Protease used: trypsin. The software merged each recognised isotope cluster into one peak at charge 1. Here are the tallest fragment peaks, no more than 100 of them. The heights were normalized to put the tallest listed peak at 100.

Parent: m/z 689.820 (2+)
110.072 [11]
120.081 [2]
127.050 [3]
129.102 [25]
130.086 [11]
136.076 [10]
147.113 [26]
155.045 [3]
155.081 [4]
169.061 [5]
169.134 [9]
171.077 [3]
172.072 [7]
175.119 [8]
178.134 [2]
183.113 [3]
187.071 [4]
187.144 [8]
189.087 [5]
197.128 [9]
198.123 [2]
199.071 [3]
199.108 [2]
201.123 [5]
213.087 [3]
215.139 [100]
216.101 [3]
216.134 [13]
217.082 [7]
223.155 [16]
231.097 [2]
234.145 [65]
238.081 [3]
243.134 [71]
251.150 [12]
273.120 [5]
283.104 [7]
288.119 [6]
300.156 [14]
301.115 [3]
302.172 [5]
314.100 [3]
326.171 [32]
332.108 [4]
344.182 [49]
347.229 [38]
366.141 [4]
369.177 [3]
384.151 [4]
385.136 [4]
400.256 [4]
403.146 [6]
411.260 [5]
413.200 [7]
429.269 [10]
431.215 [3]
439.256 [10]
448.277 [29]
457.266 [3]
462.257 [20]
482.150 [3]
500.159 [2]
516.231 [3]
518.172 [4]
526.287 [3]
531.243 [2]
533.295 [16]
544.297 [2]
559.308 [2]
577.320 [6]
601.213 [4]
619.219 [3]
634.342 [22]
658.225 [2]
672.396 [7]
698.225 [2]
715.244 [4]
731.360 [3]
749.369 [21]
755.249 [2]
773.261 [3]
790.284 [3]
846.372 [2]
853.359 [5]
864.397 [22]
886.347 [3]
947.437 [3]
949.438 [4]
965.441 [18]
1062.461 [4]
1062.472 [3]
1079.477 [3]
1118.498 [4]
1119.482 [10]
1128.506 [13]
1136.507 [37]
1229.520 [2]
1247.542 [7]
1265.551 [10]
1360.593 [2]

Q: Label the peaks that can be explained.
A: 147.113 y1 | 234.145 y2 | 347.229 y3 | 462.257 y4 | 533.295 y5 | 634.342 y6 | 749.369 y7 | 864.397 y8 | 965.441 y9 | 1079.477 y10 | 1136.507 y11 | 1265.551 y12 | 243.134 b2 | 300.156 b3 | 129.102 y1-H2O | 130.086 y1-NH3 | 216.134 y2-H2O | 731.360 y7-H2O | 947.437 y9-H2O | 1062.461 y10-NH3 | 531.243 y10-H2O²⁺ | 1118.498 y11-H2O | 1119.482 y11-NH3 | 1247.542 y12-H2O | 215.139 a2 | 169.061 internal EG-H2O | 172.072 internal GN | 183.113 internal LS-H2O | 187.071 internal EG | 189.087 internal TD-CO | 199.071 internal TD-H2O | 201.123 internal LS | 217.082 internal TD | 273.120 internal GNT | 283.104 internal EGN-H2O | 288.119 internal DTA | 301.115 internal EGN | 314.100 internal TDD-H2O | 332.108 internal TDD | 403.146 internal DDTA

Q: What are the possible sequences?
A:
  IEGNTDDTADLSK (confidence 0.99)

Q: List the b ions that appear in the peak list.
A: b2 and b3.

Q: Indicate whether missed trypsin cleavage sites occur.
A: No missed cleavages.

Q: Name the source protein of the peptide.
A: Activating transcription factor 7-interacting protein 1 (LOC118272496, A0A9R0D8Z8, Spodoptera frugiperda), residues 211 to 223; number of other genes with the same peptide: 2.